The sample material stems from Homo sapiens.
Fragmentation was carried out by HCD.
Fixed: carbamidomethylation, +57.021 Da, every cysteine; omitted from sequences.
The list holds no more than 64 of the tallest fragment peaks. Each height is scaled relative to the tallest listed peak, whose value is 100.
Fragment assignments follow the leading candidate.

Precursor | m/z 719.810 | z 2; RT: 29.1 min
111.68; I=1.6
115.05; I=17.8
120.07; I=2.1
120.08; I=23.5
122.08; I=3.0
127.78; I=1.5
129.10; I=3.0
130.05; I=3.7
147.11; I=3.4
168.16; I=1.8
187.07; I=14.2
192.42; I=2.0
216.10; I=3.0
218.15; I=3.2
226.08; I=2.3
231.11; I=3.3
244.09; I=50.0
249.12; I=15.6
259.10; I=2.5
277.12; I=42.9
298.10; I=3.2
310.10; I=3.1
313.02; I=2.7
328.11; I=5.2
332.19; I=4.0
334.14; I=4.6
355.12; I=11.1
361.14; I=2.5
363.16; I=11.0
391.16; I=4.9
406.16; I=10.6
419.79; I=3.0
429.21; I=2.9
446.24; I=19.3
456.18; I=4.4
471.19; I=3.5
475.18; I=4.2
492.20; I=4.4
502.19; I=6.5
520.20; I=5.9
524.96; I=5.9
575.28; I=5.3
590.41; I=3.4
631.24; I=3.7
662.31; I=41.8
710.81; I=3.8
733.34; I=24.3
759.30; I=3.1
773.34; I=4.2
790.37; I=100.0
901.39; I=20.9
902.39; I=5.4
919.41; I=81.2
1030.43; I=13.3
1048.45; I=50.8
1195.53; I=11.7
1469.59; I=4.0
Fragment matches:
790.37  y8
919.41  y9
1048.45  y10
244.09  b3
277.12  EF internal
662.31  y6
733.34  y7
120.08  F immonium
901.39  y9-18
446.24  y4
115.05  b2
249.12  EF-28 internal
187.07  GE internal
1030.43  y10-18
1195.53  y11
363.16  a4
406.16  EFE internal
502.19  b5-18
520.20  b5
902.39  y9-17
575.28  y5
391.16  b4
334.14  GEF internal
773.34  y8-17
332.19  y3
710.81  precursor-18^2
631.24  b6-18
147.11  y1
218.15  y2
759.30  b8-18
216.10  a3
129.10  y1-18
429.21  y4-17
226.08  b3-18
Candidate peptides:
  GGEFEEGASENNAK: 99%
Monoisotopic mass: 1437.6008 Da
Species: Homo sapiens
Measured neutral mass: 1437.605 Da
Order not shown by the fragments: none